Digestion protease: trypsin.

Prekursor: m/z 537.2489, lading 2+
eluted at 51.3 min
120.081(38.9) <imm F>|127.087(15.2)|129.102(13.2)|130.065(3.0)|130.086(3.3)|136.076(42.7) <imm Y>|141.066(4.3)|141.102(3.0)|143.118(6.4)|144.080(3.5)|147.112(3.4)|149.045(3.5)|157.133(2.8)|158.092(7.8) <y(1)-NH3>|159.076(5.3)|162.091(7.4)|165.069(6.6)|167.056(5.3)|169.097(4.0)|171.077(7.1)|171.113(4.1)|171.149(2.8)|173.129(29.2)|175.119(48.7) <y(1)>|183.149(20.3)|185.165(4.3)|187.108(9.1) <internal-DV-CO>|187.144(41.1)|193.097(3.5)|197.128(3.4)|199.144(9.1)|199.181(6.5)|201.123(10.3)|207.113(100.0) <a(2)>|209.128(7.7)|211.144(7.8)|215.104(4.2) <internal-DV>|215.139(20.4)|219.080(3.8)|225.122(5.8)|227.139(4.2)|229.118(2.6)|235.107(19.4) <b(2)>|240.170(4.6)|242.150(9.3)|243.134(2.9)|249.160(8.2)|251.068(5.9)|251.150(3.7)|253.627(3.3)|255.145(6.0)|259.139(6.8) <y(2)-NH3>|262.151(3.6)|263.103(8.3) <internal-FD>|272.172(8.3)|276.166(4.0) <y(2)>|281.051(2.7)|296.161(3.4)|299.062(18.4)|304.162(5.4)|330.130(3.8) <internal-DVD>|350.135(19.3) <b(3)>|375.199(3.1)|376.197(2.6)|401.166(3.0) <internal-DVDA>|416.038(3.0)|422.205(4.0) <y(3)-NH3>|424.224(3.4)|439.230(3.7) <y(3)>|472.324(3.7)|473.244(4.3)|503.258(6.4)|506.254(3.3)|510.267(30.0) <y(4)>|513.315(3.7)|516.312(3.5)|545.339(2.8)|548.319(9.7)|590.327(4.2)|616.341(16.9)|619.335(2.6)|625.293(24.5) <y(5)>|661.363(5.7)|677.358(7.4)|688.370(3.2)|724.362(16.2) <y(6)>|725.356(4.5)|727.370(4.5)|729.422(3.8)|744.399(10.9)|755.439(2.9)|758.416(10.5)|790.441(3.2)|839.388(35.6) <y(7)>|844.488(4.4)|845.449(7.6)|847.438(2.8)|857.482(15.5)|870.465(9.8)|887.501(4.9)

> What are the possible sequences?
SFDVDAYTR
Confidence in the match: near certain, 99%